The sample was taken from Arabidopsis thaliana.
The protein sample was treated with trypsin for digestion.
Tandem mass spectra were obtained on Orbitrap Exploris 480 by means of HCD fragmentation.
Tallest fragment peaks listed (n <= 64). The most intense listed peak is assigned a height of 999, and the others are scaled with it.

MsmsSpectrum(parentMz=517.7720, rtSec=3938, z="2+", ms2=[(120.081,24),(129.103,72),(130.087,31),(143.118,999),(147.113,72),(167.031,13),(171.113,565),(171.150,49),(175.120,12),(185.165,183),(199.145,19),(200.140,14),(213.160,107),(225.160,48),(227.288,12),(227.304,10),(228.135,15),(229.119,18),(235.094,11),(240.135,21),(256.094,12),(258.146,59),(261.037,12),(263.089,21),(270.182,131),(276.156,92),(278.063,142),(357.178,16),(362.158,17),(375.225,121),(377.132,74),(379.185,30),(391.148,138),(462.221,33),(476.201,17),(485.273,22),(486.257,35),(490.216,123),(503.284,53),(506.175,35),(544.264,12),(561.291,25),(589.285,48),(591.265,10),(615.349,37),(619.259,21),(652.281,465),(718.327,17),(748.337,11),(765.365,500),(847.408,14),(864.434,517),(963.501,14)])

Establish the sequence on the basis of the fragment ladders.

Converting the precursor at m/z 517.7720 (2+) to neutral mass gives 1033.529 Da.

y series from the C-terminal end, starting value H2O + H+ (19.018):
y1 147.113: +128.095 = K
y2 276.156: +129.043 = E
y3 375.225: +99.069 = V
y4 503.284: +128.059 = Q
y5 652.281: +148.997 = C(+45.99)
y6 765.365: +113.084 = L/I
y7 864.434: +99.069 = V
y8 963.501: +99.067 = V
From the end of the y ladder to the whole peptide (MH+): 71.04 = A

Reading the b ions from the N-terminus, with a proton (1.007) as the start:
b2 171.113: +170.106 = possibly A + V, or G + L/I
b3 270.182: +99.069 = V

The peptide AVVLC(+45.99)QVEK is the match, with a theoretical mass of 1033.530 Da. These steps cannot tell L from I.

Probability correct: 0.99
Explained peaks: y1-H2O at 129.103 | y1-NH3 at 130.087 | a2 at 143.118 | y1 at 147.113 | b2 at 171.113 | internal-VV-CO at 171.150 | internal-VL-CO at 185.165 | internal-VV at 199.145 | internal-QV-CO at 200.140 | internal-VL at 213.160 | internal-QV at 228.135 | internal-VE at 229.119 | internal-LC(+45.99)-CO at 235.094 | y2-H2O at 258.146 | internal-LC(+45.99) at 263.089 | b3 at 270.182 | y2 at 276.156 | internal-C(+45.99)Q at 278.063 | internal-QVE at 357.178 | internal-VLC(+45.99) at 362.158 | y3 at 375.225 | internal-C(+45.99)QV at 377.132 | internal-LC(+45.99)Q at 391.148 | y4-H2O at 485.273 | y4-NH3 at 486.257 | internal-VLC(+45.99)Q at 490.216 | y4 at 503.284 | internal-C(+45.99)QVE at 506.175 | y5 at 652.281 | y6-NH3 at 748.337 | y6 at 765.365 | y7-NH3 at 847.408 | y7 at 864.434 | y8 at 963.501